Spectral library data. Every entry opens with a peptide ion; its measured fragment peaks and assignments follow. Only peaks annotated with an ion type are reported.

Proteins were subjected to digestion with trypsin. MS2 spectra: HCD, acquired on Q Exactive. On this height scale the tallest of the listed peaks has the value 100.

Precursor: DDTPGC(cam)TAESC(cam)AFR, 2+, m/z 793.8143
(155.081 15.79) <int(PG)>,
(175.119 21.69) <y1>,
(203.067 10.85) <a2>,
(231.061 31.64) <b2>,
(314.099 6.18) <b3-H2O>,
(315.111 29.96) <int(PGC(cam))>,
(322.187 8.74) <y2>,
(332.108 10.15) <b3>,
(393.226 6.52) <y3>,
(553.255 12.05) <y4>,
(619.256 10.03) <y11-H2O 2+>,
(628.265 100.00) <y11 2+>,
(640.287 42.78) <y5>,
(669.784 7.10) <y12-H2O 2+>,
(678.783 8.84) <y12 2+>,
(769.330 33.76) <y6>,
(840.366 44.23) <y7>,
(941.410 52.03) <y8>,
(1101.446 22.86) <y9>,
(1158.464 43.40) <y10>,
(1255.518 48.94) <y11>
Chance of being right: 0.99

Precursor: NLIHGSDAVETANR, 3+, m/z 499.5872
(72.081 100.00) <Imm-V>,
(74.061 7.40) <Imm-T>,
(84.045 13.12) <Imm-E-H2O>,
(86.097 16.82) <Imm-L/I>,
(88.040 5.29) <Imm-D>,
(102.055 17.29) <Imm-E>,
(110.072 17.55) <Imm-H>,
(158.092 2.81) <y1-NH3>,
(167.093 2.53) <int(HG-CO)>,
(175.119 17.92) <y1>,
(195.087 8.53) <int(HG)>,
(200.139 15.73) <a2>,
(201.123 3.01) <int(VE-CO)>,
(228.134 6.75) <b2>,
(229.117 2.76) <int(VE)>,
(251.150 6.14) <int(IH)>,
(272.135 10.07) <y2-NH3>,
(289.161 9.61) <y2>,
(360.199 16.30) <y3>,
(397.147 7.24) <int(HGSD)>,
(461.247 45.41) <y4>,
(478.276 6.23) <b4>,
(572.278 16.09) <y5-H2O>,
(590.288 39.09) <y5>,
(689.350 2.93) <y6>,
(737.358 9.66) <b7>,
(808.397 14.76) <b8>
Chance of being right: 0.99

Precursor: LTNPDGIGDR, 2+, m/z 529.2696
(86.097 100.00) <Imm-L/I>,
(87.056 32.01) <Imm-N>,
(175.119 35.25) <y1>,
(187.143 27.51) <a2>,
(197.128 19.57) <b2-H2O>,
(215.139 14.29) <b2>,
(228.134 28.05) <int(GIG)>,
(290.144 4.75) <y2>,
(311.171 11.41) <b3-H2O>,
(347.166 17.35) <y3>,
(365.180 15.99) <y7 2+>,
(517.274 27.88) <y5>,
(729.350 48.66) <y7>,
(843.389 13.56) <y8>
Chance of being right: 0.99